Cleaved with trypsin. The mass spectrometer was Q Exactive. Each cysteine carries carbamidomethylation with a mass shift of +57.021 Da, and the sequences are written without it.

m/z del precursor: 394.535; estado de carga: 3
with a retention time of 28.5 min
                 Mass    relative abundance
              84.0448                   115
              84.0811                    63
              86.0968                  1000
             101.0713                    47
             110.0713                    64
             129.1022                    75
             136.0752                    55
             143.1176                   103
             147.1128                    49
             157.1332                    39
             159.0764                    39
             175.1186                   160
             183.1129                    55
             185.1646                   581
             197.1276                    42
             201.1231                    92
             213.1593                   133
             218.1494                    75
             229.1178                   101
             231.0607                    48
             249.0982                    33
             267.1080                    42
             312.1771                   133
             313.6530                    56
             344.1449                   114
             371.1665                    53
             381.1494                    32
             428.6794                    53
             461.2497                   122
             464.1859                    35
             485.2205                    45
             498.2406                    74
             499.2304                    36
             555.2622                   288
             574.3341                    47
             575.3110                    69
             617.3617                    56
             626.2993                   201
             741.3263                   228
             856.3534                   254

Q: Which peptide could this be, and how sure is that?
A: LVLDDAGGEHR, 0.99

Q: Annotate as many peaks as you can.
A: 86.0968 = immonium L/I, 185.1646 = a2, 555.2622 = y5, 856.3534 = y8, 741.3263 = y7, 626.2993 = y6, 175.1186 = y1, 213.1593 = b2, 312.1771 = y2, 84.0448 = immonium E-H2O, 344.1449 = LDD internal, 229.1178 = LD internal, 201.1231 = LD-CO internal, 498.2406 = y4, 110.0713 = immonium H, 313.6530 = y6++, 428.6794 = y8++, 371.1665 = y7++, 231.0607 = DD internal, 485.2205 = y9++, 267.1080 = EH internal, 249.0982 = EH-H2O internal, 381.1494 = GGEH internal

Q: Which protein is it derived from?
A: Ferredoxin reductase (RAM_09290, A0A9R0U778), residues 91 to 101.

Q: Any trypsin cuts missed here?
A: No, none.

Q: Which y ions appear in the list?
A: y1, y2, y4, y5, y6, y7, y8 and y9.